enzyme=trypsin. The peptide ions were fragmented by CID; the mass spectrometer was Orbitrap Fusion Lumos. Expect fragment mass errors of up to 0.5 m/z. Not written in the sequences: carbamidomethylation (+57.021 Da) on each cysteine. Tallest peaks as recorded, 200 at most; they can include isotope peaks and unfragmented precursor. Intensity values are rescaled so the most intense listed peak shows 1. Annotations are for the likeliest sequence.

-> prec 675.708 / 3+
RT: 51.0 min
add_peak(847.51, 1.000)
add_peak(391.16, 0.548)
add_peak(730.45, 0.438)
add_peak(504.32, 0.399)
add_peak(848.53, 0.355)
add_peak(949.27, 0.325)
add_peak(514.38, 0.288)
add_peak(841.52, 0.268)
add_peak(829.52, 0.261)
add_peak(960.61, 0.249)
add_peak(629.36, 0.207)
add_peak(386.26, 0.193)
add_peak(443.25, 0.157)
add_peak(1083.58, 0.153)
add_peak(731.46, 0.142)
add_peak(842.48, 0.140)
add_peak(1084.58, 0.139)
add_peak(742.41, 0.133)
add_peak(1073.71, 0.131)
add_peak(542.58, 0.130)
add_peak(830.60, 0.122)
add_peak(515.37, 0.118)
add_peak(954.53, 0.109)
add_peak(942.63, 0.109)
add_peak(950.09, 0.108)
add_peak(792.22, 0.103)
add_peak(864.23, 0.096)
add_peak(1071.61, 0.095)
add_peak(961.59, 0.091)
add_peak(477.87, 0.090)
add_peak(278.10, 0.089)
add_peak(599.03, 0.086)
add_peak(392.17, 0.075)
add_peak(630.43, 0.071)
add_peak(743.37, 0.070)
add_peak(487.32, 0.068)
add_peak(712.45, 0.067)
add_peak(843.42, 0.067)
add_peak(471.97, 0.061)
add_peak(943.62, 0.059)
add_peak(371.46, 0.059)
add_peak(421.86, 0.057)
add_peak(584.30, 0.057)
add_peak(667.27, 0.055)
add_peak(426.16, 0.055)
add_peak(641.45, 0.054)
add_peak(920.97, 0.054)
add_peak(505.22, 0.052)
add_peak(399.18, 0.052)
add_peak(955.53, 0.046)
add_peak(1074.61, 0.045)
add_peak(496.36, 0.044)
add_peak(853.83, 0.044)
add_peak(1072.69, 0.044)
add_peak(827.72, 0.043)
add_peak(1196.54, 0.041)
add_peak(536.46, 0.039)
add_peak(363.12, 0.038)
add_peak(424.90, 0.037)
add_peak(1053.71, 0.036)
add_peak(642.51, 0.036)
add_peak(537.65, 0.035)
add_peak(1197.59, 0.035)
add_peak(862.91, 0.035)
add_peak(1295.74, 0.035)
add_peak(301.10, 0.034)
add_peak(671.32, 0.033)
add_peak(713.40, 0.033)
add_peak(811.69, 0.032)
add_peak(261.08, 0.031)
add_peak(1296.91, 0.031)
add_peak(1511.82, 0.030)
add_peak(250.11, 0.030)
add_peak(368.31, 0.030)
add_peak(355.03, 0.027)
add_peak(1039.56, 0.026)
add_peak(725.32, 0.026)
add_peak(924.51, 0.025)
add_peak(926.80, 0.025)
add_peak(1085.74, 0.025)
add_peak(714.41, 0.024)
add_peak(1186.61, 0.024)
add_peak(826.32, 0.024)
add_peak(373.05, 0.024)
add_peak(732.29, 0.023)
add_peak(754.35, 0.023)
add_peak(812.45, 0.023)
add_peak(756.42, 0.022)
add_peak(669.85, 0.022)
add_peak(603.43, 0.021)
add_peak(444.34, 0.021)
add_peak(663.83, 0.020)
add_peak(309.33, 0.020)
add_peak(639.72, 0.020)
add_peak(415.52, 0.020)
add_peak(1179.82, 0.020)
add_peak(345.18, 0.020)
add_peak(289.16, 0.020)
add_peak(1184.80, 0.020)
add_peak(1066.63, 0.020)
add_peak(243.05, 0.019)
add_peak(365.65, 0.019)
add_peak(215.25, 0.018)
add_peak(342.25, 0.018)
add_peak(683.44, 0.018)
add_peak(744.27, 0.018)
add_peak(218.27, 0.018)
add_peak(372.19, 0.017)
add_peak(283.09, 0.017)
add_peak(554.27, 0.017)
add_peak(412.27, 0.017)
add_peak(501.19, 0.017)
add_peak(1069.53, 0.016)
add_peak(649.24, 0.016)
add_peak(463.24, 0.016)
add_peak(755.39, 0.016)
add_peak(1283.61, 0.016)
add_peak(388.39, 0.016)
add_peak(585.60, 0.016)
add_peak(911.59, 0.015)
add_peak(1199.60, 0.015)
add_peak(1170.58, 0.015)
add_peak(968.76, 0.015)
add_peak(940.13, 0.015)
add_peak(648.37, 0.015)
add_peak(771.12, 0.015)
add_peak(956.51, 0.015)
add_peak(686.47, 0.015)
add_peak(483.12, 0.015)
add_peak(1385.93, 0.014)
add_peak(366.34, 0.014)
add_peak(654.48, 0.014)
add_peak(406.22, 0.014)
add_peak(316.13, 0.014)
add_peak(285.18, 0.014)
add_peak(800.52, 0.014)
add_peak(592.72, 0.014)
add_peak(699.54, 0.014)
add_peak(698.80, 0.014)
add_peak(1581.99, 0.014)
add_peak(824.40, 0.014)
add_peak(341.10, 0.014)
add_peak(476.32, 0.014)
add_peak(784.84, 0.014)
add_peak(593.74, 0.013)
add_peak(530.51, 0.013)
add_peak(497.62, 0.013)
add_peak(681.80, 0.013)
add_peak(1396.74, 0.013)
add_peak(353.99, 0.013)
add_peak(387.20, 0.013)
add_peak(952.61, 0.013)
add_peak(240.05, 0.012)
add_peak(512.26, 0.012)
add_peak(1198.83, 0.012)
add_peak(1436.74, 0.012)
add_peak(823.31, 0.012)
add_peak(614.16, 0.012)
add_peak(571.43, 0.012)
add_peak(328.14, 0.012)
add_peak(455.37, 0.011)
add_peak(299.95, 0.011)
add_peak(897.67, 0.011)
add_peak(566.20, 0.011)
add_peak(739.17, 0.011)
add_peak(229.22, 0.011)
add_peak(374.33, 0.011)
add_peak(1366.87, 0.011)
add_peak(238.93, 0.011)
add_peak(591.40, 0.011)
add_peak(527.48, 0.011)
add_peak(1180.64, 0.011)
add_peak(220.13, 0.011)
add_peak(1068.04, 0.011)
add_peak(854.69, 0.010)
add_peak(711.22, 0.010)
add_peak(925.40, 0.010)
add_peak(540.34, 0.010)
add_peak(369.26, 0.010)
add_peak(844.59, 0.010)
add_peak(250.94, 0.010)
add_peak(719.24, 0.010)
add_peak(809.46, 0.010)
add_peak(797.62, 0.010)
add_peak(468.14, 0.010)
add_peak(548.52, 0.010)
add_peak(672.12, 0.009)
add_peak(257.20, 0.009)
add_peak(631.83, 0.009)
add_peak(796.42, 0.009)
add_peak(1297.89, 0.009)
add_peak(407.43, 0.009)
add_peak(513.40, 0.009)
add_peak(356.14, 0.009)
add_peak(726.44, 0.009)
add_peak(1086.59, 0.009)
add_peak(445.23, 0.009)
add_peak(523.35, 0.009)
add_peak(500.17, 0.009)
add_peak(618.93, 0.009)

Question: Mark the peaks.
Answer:
y4 386.26
y5 514.38
y6 629.36
y7 730.45
y8 829.52
y9 942.63
y9(2+) 471.97
y10 1071.61
y10(2+) 536.46
y15(2+) 792.22
y16(2+) 827.72
y19(2+) 949.27
b3 301.10
b5 443.25
b7 671.32
b8 742.41
b9 841.52
b10 954.53
b10(2+) 477.87
b11 1083.58
b11(2+) 542.58
b12(2+) 599.03
b13 1295.74
b15 1511.82
b15(2+) 756.42
y4-H2O 368.31
y7-H2O 712.45
b8-NH3 725.32
y4-H2O M+1 369.26
y4 M+1 387.20
b5 M+1 444.34
y5 M+1 515.37
y6 M+1 630.43
b7 M+1 672.12
b8-NH3 M+1 726.44
y7 M+1 731.46
y8 M+1 830.60
b9 M+1 842.48
y9 M+1 943.62
b10 M+1 955.53
y10 M+1 1072.69
b13 M+1 1296.91

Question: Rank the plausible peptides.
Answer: KGDAAPMAVIELVTDKPAAK (99%)

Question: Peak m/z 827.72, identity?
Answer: The ion observed at m/z 827.72 is y16(2+). It represents the last 16 residues (APMAVIELVTDKPAAK), charge 2+.

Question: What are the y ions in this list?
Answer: y4, y5, y6, y7, y8, y9, y10, y15, y16 and y19.

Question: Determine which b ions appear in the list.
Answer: b3, b5, b7, b8, b9, b10, b11, b12, b13 and b15.